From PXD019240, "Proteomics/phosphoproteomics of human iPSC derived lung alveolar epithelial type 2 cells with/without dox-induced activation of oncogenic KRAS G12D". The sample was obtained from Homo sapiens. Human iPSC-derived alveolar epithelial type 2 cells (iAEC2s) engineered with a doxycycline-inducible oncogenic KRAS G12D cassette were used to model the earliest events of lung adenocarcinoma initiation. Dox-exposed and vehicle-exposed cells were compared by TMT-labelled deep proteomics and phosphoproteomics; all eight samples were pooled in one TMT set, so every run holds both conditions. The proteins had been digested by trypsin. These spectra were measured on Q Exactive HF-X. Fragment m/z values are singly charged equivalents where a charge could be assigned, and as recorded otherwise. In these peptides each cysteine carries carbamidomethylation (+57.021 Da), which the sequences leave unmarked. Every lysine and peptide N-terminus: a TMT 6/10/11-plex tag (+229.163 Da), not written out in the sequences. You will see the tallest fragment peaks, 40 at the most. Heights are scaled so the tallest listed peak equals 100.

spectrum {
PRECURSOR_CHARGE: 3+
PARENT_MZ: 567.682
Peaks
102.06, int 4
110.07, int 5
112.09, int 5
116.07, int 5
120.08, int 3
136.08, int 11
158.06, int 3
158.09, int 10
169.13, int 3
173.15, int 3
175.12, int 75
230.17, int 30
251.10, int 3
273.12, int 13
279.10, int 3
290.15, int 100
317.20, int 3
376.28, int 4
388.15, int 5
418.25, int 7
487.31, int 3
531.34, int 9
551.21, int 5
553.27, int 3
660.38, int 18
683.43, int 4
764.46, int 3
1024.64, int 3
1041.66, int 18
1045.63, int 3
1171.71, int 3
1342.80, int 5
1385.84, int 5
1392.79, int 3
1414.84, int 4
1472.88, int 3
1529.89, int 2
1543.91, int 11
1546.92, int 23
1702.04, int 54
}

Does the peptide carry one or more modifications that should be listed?
No.

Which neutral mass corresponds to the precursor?
Subtract 1.00728 from the m/z and multiply the result by 3: 1700.024 Da.

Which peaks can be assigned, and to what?
175.12: y1 +R
1041.66: y7
317.20: b1 +S
418.25: b2 +T
531.34: b3 +L
660.38: b4 +E
1342.80: b8
158.09: y1-NH3
1024.64: y7-NH3
683.43: PVEK internal
102.06: imm. E
112.09: imm. R-NH3
230.17: tag ion

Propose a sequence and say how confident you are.
STLEPVEKALR (99%)

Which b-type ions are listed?
b1, b2, b3, b4 and b8.

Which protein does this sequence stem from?
Heat shock 70 kDa protein 1A (HSPA1A, P0DMV8), residues 312 to 322 (other genes whose proteins hold it: 2).

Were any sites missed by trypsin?
After K8; 1 in total.

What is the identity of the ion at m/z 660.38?
The signal at m/z 660.38 is annotated b4: the first 4 residues (STLE), charge 1+.